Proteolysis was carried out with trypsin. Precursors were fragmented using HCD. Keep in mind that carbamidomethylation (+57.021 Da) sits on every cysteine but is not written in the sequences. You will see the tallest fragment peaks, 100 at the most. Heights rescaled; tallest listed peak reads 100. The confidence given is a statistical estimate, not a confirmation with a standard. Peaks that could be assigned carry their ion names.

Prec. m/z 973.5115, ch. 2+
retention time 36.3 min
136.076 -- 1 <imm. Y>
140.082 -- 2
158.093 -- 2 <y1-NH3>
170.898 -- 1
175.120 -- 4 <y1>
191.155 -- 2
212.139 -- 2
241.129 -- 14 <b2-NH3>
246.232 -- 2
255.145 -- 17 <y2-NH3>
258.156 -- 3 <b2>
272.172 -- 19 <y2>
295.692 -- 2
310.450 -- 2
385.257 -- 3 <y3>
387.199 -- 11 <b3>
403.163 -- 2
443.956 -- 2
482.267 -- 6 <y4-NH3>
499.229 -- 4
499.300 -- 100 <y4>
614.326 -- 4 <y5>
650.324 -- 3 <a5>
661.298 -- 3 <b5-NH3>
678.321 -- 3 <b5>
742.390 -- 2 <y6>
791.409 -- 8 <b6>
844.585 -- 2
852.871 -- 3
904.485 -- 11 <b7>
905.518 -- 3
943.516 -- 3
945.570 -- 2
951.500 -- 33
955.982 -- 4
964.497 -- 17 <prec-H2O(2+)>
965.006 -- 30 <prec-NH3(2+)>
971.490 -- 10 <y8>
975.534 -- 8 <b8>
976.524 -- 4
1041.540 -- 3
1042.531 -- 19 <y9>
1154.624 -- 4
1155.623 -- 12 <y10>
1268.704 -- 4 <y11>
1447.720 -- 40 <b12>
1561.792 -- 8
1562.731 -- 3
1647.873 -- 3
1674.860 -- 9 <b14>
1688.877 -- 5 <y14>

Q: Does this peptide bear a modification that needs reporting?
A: Yes, as follows: deamidation on N12.

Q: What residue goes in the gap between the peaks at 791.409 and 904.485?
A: The gap equals 113.076 and corresponds to leucine or isoleucine (L/I), which has a residue mass of 113.084.

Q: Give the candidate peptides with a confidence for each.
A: TREQYILATQQN[Deamidated]NLPR
Probability: 0.99

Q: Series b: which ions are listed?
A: b2, b3, b5, b6, b7, b8, b12 and b14.

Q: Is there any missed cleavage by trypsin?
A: Uncut after R2; total 1.

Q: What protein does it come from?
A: Zeta-sarcoglycan (SGCZ, Q96LD1), residues 2 to 17.